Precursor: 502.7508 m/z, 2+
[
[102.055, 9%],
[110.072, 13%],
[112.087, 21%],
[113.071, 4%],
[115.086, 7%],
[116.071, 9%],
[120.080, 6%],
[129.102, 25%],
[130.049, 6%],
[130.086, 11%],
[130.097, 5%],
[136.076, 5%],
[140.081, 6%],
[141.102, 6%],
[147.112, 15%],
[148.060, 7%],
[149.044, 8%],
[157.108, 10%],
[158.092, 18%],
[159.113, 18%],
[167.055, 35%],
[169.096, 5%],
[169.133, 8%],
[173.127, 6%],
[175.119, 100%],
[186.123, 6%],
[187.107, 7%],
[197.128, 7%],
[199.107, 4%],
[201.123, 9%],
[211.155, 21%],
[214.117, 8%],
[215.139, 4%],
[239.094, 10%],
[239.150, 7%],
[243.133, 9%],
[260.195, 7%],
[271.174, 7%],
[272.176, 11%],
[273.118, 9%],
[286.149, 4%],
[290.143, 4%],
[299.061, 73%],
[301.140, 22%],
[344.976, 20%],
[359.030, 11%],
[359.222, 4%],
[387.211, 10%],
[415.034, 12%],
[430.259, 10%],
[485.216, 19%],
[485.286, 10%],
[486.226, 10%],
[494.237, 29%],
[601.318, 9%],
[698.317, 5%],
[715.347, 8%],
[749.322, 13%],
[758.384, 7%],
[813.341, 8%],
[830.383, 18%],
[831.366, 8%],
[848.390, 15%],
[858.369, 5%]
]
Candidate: RVMDVNDR (99%)
Mods: none; Molecular formula: C39H69N15O14S; Theoretical neutral mass: 1003.4869 Da; Precursor error: +0.1 ppm; Measured neutral mass: 1003.487 Da
Identified fragments: 175.119 -> y1; 494.237 -> precursor-NH3++; 112.087 -> Imm-R-NH3; 485.216 -> b4-NH3; 158.092 -> y1-NH3; 830.383 -> b7; 848.390 -> y7; 749.322 -> y6; 157.108 -> y1-H2O; 486.226 -> y4-NH3; 387.211 -> b3; 273.118 -> y2-NH3; 601.318 -> b5; 831.366 -> y7-NH3; 813.341 -> b7-NH3; 715.347 -> b6; 239.150 -> b2-NH3; 698.317 -> b6-NH3; 290.143 -> y2; 359.222 -> a3

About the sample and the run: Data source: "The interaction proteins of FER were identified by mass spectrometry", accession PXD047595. The sample derives from Arabidopsis thaliana. Enzyme used for proteolysis: trypsin. Tandem mass spectra were obtained on Q Exactive Plus by means of HCD fragmentation.